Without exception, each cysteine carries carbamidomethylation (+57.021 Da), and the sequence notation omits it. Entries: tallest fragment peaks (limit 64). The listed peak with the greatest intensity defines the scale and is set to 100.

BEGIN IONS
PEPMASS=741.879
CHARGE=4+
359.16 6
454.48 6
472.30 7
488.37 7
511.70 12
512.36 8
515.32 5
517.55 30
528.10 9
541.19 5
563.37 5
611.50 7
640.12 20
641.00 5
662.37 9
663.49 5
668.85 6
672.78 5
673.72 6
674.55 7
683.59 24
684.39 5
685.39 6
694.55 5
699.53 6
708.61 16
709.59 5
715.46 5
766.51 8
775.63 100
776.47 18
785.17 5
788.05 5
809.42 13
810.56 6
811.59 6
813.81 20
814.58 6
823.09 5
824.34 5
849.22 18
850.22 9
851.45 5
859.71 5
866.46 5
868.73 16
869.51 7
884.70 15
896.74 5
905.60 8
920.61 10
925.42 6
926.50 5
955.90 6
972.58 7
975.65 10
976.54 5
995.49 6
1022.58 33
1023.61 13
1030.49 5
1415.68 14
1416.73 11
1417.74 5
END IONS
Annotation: {"y3": 359.16, "y4": 472.30, "y6": 699.53, "y9": 1022.58, "y13++": 683.59, "y15++": 775.63, "y15+++": 517.55, "y17++": 868.73, "b4": 515.32, "b5": 662.37, "b6": 809.42, "b12": 1415.68, "b12++": 708.61, "y15-H2O++": 766.51, "y12++ or y19-H2O+++": 640.12, "b5 iso1": 663.49, "y9 iso1": 1023.61, "b12 iso1": 1416.73}
Peptide: AKWEFFYGSLDAPSSGAKPPEQVLPSR
Reliability: 0.99
Modified residues: none | Molecular formula: C137H202N34O40 | Monoisotopic mass: 2963.4818 Da | Matched intensity: 50% | Cleavages seen: 10 of 26 | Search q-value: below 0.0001

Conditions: Organisms in this study: Mus musculus and Rattus norvegicus. Sample details: material: brain membrane fraction; treatment: affinity purification with anti-NRX1A; method: Orbitrap Elite, CID top10. enzyme=trypsin. Expect fragment mass errors of up to 0.5 m/z.